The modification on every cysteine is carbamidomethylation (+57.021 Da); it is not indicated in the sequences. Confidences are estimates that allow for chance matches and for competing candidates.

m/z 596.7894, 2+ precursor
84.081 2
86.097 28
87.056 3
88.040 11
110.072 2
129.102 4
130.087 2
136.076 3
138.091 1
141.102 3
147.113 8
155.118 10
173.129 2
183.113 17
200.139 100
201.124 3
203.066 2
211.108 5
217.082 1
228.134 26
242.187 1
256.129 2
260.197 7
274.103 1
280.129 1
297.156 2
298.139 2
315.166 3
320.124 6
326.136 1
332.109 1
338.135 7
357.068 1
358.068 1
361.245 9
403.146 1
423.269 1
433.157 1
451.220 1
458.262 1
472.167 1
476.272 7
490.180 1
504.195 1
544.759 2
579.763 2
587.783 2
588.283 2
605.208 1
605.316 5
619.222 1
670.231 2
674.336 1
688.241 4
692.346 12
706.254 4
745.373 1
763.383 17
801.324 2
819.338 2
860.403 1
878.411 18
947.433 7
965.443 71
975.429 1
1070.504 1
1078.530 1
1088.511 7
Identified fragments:
147.113	y1 +K
260.197	y2 +L
361.245	y3 +T
476.272	y4 +D
605.316	y5 +E
692.346	y6 +S
763.383	y7 +A
878.411	y8 +D
965.443	y9 +S
1078.530	y10 +L
228.134	b2 +NL
315.166	b3 +S
129.102	y1-18
130.087	y1-17
242.187	y2-18
458.262	y4-18
674.336	y6-18
745.373	y7-18
860.403	y8-18
947.433	y9-18
211.108	b2-17
297.156	b3-18
298.139	b3-17
87.056	a1
200.139	a2
587.783	precursor-18^2+
173.129	int(LS-28)
183.113	int(LS-18)
201.124	int(LS)
203.066	int(SD)
217.082	int(SE)
274.103	int(SDA)
332.109	int(SED)
403.146	int(DASE)
433.157	int(SEDT)
84.081	imm(K-17)
86.097	imm(L/I)
88.040	imm(D)
588.283	precursor-18^2+ isotope
Best candidate: NLSDASEDTLK - 99%
Error: +2.0 ppm
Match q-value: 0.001
Neutral mass: 1191.564 Da
Residues the ladder does not order: none

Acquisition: The biological source of the sample is Drosophila melanogaster. Larval homogenates in DDM lysis buffer; anti-GFP MicroBead pull-down; on-column reduction, alkylation and trypsin/LysC digestion; nano-RP C18 LC, 60 min gradient; Q Exactive Plus Orbitrap with HCD; label-free quantification. The sample: material: third instar larvae; genotype: mef2-Gal4 > UAS-Nep4A::roGFP (muscle overexpression of GFP-tagged Nep4); treatment: bait: Nep4A::roGFP; extract: anti-GFP pull-down, on-bead tryptic digest. Cleavage enzyme: trypsin.